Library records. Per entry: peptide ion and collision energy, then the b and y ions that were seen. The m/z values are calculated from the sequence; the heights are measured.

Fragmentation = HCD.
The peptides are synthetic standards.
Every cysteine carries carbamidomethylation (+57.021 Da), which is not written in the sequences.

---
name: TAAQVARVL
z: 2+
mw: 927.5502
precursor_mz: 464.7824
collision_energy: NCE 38
mz: [132.102,173.092,231.170,244.129,372.188,387.271,458.309,557.377,685.436,698.394,756.473,827.510]
intensity: [4,89,5,11,4,10,63,100,52,3,86,10]
label: ["y1","b2","y2","b3","b4","y3","y4","y5","y6","b7","y7","y8"]

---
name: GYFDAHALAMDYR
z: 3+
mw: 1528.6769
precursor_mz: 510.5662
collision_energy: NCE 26
mz: [221.092,338.182,453.209,488.737,524.256,581.769,584.250,655.303,768.371,839.408,875.405]
intensity: [10,28,3,8,12,16,5,100,9,11,1]
label: ["b2","y2","y3","y8++","y9++","y10++","y4","y11++","y6","y7","b8"]

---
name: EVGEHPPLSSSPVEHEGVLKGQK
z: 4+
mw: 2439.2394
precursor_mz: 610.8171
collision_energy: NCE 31
mz: [147.113,229.118,332.193,440.914,460.288,469.925,498.285,562.807,573.372,612.341,630.342,660.867,704.383,723.349,729.462,738.050,747.899,765.385,791.415,847.957,858.504,896.484,945.010,995.563,1124.606,1320.727]
intensity: [8,7,18,27,8,8,10,12,7,11,19,100,27,4,13,33,29,5,40,3,12,4,28,11,7,4]
label: ["y1","b2","y3","y12+++","y4","y13+++","y9++","y10++","y5","y11++","y18+++","y12++","y13++","b14++","y7","y21+++","y14++","b22+++","y15++","y16++","y8","y17++","y18++","y9","y10","y12"]